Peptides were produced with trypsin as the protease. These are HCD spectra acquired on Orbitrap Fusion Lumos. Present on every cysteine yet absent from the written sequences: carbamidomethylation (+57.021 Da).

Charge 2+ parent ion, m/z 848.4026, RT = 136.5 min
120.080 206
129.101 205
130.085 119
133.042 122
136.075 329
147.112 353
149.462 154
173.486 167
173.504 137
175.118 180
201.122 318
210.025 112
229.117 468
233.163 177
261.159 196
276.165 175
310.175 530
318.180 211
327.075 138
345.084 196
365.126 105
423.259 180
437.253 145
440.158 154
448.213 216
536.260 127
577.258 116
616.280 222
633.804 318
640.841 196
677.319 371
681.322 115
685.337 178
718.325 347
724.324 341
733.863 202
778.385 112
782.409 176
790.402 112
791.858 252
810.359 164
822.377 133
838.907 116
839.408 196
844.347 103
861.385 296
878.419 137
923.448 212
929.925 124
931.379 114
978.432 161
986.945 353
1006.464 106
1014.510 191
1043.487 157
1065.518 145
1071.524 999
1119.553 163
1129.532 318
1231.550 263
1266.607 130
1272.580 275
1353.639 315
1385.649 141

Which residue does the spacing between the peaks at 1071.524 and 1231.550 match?
They sit 160.026 apart, and that matches cysteine (C) with carbamidomethylation (residue mass 160.031).

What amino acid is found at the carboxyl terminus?
Arginine, i.e. R.

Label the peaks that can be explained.
mz,ion
120.080,Imm-F
133.042,Imm-C(cam)
175.118,y(1)
233.163,a(2)
261.159,b(2)
318.180,b(3)
365.126,int GFC
448.213,y(4)
536.260,y(9)^2+
577.258,y(5)
616.280,y(10)^2+
718.325,y(12)^2+
724.324,y(6)
791.858,y(13)^2+
839.408,precursor-H2O^2+
844.347,y(7)-NH3
861.385,y(7)
1071.524,y(9)
1119.553,b(9)
1231.550,y(10)

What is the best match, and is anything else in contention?
1) LFGFCPLHFEGSER | very strong
Another precursor seems to contribute: DLISHDELFSDIYK (2+), giving y(1) 147.112, b(2) 229.117, y(2) 310.175, y(3) 423.259, b(6) 681.322, b(7) 810.359, b(8) 923.448, y(8) 1014.510, y(9) 1129.532, b(11) 1272.580, b(12) 1385.649